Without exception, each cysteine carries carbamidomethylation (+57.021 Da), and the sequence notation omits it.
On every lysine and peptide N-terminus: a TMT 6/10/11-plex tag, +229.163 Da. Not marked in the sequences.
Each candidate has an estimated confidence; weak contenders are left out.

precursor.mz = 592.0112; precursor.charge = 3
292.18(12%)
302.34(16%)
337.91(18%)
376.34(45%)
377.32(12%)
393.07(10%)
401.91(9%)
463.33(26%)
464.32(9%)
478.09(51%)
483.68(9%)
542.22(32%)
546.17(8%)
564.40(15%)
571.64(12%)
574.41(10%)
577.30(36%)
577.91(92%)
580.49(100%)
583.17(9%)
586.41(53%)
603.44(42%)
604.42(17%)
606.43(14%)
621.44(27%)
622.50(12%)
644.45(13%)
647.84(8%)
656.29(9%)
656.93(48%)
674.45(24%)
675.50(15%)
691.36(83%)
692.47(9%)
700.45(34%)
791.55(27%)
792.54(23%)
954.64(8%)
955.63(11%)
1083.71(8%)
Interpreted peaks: 376.34: y1 | 463.33: y2 | 564.40: y3 | 621.44: y4 | 692.47: y5 | 644.45: b4 | 791.55: b5 | 954.64: b6 | 478.09: b6^2+ | 542.22: b7^2+ | 577.30: b8^2+ | 656.29: b10^2+ | 603.44: y4-H2O | 674.45: y5-H2O | 401.91: y6-H2O^2+ | 586.41: prec-H2O^3+ | 377.32: y1 iso1 | 464.32: y2 iso1
Proposed peptide: TLSIFYQAGTSK - confident
Formula: C76[13C]8H134N16[15N]2O23 | Mass error: +2.2 ppm | Intensity explained: 44% | Cleavages seen: 8 of 11 | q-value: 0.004 | From protein: Neurofibromin (NF1, P21359) | Protein positions: 1589-1600 | Neutral mass: 1773.012 Da

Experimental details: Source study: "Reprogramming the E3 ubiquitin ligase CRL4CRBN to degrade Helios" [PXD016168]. In terms of species, the sample is from Homo sapiens. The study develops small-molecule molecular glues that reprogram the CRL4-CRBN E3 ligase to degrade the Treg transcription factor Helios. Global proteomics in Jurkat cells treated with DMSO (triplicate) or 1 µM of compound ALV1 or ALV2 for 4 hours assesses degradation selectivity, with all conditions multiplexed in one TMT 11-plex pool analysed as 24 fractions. Conditions of this sample: run type: fraction series; strain: Jurkat; material: cells; health: T-cell acute lymphoblastic leukemia cell line; time: 4 hours; tmt channels: vehicle (DMSO) x3, ALV1 1 µM, ALV2 1 µM; fraction: 14. Digest: trypsin. Acquired on Orbitrap Fusion Lumos with CID. The fragment scans are low resolution (about ±0.5 m/z).